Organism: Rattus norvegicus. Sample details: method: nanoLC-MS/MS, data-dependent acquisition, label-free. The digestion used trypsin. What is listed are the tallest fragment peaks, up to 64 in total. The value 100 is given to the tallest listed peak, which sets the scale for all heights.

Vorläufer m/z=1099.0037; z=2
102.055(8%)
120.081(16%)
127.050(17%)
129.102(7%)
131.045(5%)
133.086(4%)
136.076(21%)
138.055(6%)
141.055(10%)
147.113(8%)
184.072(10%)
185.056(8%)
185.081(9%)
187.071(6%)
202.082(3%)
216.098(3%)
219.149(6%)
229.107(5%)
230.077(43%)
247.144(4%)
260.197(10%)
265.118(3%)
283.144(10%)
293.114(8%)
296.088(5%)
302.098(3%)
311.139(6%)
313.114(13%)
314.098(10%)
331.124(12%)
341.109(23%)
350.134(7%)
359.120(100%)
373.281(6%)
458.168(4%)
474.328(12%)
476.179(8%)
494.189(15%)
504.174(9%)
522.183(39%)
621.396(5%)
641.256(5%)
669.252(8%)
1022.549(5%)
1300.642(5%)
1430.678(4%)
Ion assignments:
147.11 → y_1 +K
260.20 → y_2 +L
373.28 → y_3 +I
474.33 → y_4 +T
621.40 → y_5 +F
1022.55 → y_9
1300.64 → y_11 +YD
230.08 → b_2 +(cam)-DG
359.12 → b_3 +E
522.18 → b_4 +Y
669.25 → b_5 +F
129.10 → y_1-H2O
341.11 → b_3-H2O
504.17 → b_4-H2O
202.08 → a_2
331.12 → a_3
494.19 → a_4
641.26 → a_5
187.07 → int. GE
216.10 → int. NT
219.15 → int. FV-CO
247.14 → int. FV
265.12 → int. EY-CO
283.14 → int. YF-CO
293.11 → int. EY
302.10 → int. DGE
311.14 → int. YF
350.13 → int. GEY
102.06 → imm. E
120.08 → imm. F
136.08 → imm. Y
Candidate peptides:
* (cam)-DGEYFVEYDGENTFTILK, likely, 70%